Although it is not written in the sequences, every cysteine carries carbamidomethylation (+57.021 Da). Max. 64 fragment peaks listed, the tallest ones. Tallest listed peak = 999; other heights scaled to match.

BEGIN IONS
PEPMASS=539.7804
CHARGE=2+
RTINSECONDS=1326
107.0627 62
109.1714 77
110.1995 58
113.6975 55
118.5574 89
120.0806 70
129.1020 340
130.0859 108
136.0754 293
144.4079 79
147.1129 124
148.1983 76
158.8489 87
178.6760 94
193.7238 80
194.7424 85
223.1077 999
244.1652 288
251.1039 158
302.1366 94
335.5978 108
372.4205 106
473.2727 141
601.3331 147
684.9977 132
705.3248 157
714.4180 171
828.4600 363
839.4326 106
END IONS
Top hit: SYNLQTQPK, 99%
Elemental formula: C47H75N13O16; Mass error: +0.7 ppm; Explained intensity: 66%; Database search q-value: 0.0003; Protein match: Knr4/Smi1-like domain-containing protein (Fjoh_4160, A5FC92); Residues: 180-188; Precursor neutral mass: 1077.546 Da; Order not shown by the fragments: S1-Y2, T6-Q7
Fragment annotation:
y1 147.1129
y2 244.1652
y4 473.2727
y5 601.3331
y6 714.4180
y7 828.4600
b2 251.1039
y1-H2O 129.1020
y1-NH3 130.0859
a2 223.1077
Imm-Y 136.0754

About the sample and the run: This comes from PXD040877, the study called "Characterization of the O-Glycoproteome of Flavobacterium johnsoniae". The origin of the sample is Flavobacterium johnsoniae UW101. The sample: strain: UW101; extract: SDS-PAGE gel bands, trypsin digest. Proteolytic enzyme: trypsin. Spectra were acquired on Orbitrap Fusion Lumos.